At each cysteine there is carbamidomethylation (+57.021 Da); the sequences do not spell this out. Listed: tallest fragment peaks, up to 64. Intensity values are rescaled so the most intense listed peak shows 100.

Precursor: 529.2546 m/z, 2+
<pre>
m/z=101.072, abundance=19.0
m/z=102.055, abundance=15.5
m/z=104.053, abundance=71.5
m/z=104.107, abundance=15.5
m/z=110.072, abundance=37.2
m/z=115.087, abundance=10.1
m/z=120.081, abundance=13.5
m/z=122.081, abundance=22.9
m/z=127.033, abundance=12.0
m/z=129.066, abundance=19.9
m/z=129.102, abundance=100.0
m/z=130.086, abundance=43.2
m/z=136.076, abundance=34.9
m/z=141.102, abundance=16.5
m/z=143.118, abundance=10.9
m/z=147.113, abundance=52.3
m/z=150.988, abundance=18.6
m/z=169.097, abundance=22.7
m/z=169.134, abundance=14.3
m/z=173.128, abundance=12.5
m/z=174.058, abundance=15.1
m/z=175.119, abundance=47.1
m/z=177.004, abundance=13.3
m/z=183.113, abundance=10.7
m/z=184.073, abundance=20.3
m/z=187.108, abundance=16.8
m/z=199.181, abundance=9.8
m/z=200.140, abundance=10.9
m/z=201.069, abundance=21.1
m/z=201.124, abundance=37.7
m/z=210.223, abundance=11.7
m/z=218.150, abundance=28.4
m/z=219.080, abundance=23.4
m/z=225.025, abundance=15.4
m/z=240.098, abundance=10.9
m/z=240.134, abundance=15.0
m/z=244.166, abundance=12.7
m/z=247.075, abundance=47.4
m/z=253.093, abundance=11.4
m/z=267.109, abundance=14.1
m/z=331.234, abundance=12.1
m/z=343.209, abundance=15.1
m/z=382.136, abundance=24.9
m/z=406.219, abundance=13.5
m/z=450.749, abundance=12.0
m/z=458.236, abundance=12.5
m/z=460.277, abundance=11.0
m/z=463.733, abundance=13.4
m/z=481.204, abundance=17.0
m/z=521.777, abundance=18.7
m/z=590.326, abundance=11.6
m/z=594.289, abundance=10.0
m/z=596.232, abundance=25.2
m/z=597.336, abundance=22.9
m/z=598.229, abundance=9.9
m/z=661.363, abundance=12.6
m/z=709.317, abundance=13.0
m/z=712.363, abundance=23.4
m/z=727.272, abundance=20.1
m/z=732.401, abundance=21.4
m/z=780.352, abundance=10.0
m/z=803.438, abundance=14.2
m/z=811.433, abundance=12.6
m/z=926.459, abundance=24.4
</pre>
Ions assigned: 147.113 = y1, 218.150 = y2, 331.234 = y3, 460.277 = y4, 597.336 = y5, 712.363 = y6, 811.433 = y7, 406.219 = y7++, 926.459 = y8, 463.733 = y8++, 247.075 = b2, 598.229 = b5, 727.272 = b6, 129.102 = y1-H2O, 130.086 = y1-NH3, 200.140 = y2-H2O, 201.124 = y2-NH3, 219.080 = a2, 382.136 = int(DHE), 481.204 = int(VDHE), 102.055 = imm E, 104.053 = imm M, 110.072 = imm H
ID: MDVDHEIAK
Confidence: 99%
Modifications: none
Precursor error: +3.4 ppm
Intensity explained: 50%
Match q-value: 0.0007
Residues the ladder does not order: none

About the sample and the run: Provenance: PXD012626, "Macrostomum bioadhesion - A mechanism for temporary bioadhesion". Material from Macrostomum lignano was analysed. Recorded for this sample: strain: DV1. Digested with trypsin. Fragment spectra were generated by HCD and measured on Q Exactive.